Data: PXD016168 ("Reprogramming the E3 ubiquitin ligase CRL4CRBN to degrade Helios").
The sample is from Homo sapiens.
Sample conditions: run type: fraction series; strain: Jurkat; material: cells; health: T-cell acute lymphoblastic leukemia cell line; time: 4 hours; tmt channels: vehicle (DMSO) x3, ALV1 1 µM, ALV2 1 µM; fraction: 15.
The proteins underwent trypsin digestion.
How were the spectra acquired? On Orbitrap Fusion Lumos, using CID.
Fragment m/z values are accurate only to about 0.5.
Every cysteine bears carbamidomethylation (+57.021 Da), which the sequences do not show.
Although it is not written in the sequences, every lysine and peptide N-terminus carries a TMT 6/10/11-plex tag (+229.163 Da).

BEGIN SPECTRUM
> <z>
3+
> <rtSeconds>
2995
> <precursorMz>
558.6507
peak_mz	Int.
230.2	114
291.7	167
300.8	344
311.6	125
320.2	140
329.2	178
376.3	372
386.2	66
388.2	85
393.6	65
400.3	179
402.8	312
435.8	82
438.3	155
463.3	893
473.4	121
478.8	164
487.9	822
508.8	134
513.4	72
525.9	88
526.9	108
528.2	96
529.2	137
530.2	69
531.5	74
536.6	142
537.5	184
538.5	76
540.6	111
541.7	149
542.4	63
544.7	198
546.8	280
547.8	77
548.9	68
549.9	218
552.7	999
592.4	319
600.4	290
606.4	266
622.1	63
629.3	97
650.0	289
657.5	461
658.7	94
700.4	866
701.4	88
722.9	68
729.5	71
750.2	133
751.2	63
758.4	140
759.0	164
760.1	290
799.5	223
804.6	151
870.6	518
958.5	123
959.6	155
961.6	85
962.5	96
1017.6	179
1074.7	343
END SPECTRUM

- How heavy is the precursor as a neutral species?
  The expression (m/z − 1.00728) × 3 evaluates to 1672.930 Da.

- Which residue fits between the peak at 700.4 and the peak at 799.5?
  Gap 99.1: valine (V), residue mass 99.1.

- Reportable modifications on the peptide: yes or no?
  No reportable modification.

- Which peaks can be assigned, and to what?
  376.3 = y1 +K; 463.3 = y2 +S; 600.4 = y3 +H; 300.8 = y3++; 657.5 = y4 +G; 329.2 = y4++; 804.6 = y5 +F; 402.8 = y5++; 438.3 = y6++ +A; 487.9 = y7++ +V; 700.4 = b5; 799.5 = b6 +V; 870.6 = b7 +A; 435.8 = b7++; 1017.6 = b8 +F; 1074.7 = b9 +G; 606.4 = b10++ +H; 650.0 = b11++ +S; 400.3 = b2 or b6++; 552.7 = p-H2O+++; 658.7 = y4 M+1; 701.4 = b5 M+1

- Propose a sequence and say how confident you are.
  GLQGDVAFGHSK 0.99

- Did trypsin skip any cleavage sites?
  Missed cleavages: none.